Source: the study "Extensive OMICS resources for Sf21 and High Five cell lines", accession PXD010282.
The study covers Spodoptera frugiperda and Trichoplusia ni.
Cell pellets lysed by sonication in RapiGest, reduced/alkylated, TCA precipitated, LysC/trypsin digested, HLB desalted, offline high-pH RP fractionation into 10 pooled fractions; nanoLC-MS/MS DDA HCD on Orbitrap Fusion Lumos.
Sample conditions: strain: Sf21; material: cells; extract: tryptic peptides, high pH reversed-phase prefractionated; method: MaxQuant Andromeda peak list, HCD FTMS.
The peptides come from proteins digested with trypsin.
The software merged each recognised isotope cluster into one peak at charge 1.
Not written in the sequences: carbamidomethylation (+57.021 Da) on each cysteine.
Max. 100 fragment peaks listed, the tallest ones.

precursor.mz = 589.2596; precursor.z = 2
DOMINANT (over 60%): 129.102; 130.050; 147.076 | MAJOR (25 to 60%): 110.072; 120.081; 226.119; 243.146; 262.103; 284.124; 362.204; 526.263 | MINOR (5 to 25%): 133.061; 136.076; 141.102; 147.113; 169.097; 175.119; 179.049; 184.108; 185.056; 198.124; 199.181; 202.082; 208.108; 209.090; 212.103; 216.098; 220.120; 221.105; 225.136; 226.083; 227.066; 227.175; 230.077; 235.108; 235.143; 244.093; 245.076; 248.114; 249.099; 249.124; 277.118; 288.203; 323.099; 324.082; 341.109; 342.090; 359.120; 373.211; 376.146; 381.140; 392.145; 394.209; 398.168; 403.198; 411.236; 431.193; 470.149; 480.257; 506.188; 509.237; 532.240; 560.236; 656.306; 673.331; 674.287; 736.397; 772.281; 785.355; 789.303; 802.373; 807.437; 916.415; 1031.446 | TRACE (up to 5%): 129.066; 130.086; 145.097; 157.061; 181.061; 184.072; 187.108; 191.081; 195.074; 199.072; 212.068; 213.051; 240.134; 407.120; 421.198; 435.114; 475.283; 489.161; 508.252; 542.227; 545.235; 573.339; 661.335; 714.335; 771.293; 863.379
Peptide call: KNPADFENDQ
ID confidence: 99%
Modifications: none; Error: -0.1 ppm; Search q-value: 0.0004; Observed mass: 1176.505 Da; Order taken from the database: K1-N2, P3-A4
Peak identities:
  120.081 immonium F
  129.066 y1-H2O
  130.050 y1-NH3
  147.076 y1
  225.136 b2-H2O
  226.119 b2-NH3
  243.146 b2
  244.093 y2-H2O
  245.076 y2-NH3
  262.103 y2
  284.124 int PAD
  359.120 y3-NH3
  376.146 y3
  392.145 int DFE
  394.209 b4-NH3
  398.168 int NPAD
  411.236 b4
  431.193 int PADF
  506.188 int DFEN
  508.252 b5-H2O
  509.237 b5-NH3
  526.263 b5
  560.236 int PADFE
  656.306 b6-NH3
  673.331 b6
  802.373 b7
  916.415 b8
  1031.446 b9